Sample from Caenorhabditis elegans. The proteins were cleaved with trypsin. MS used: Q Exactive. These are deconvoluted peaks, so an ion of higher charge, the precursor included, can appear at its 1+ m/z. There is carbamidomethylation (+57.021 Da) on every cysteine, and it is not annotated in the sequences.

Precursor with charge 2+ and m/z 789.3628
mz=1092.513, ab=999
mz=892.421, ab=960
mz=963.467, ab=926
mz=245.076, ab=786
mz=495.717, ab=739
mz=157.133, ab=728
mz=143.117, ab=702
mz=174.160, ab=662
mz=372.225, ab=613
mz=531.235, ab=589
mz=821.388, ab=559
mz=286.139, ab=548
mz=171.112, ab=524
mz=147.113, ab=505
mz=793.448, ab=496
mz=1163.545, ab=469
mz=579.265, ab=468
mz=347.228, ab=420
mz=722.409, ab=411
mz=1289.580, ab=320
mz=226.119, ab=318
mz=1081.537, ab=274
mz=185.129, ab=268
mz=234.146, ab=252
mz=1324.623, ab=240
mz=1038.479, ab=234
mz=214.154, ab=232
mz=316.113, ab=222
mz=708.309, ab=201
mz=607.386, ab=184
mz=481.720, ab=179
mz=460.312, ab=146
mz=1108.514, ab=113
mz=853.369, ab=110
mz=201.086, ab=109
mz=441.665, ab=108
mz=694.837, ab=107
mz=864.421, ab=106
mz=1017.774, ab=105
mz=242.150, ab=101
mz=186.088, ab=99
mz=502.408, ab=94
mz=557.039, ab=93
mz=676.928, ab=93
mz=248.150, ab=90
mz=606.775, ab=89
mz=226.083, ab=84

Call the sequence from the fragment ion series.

Charge 2+ and m/z 789.3628 put the neutral mass of the precursor at 1576.711 Da.

Start at 19.018 (water plus a proton) and follow the y series from the C-terminus:
y1 147.113: +128.095 = K
y2 234.146: +87.033 = S
y? 579.265: +345.119 = residues not identified by this step
y? 708.309: +129.044 = E
y? 821.388: +113.079 = L/I
y? 892.421: +71.033 = A
y? 963.467: +71.046 = A
y? 1092.513: +129.046 = E
y? 1163.545: +71.032 = A
From the end of the y ladder to the whole peptide (MH+): 414.17 = residues not identified by this step

Series: b; read from: N-terminus; start: a proton (1.007):
b2 171.112: +170.105 = a gap that fits A + V, or G + L/I (order open)
b3 286.139: +115.027 = D

The complement of y 1163.545 lies 129.04 from b 286.139: E

That gives [170.105]DEAEAALE[345.119]SK; these steps do not settle the rest. L stands for leucine or isoleucine, which have the same mass.

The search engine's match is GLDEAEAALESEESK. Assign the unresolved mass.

- GL: calculated 170.106, observed 170.105
- SEE: calculated 345.117, observed 345.119
The peptide's calculated mass is 1576.710 Da.

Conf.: 99%
Ion assignments: 147.113 is y1, 234.146 is y2, 579.265 is y5, 708.309 is y6, 821.388 is y7, 892.421 is y8, 963.467 is y9, 1092.513 is y10, 1163.545 is y11, 171.112 is b2, 286.139 is b3, 143.117 is a2, 157.133 is int. AL-CO, 185.129 is int. AL, 201.086 is int. EA, 245.076 is int. DE, 316.113 is int. DEA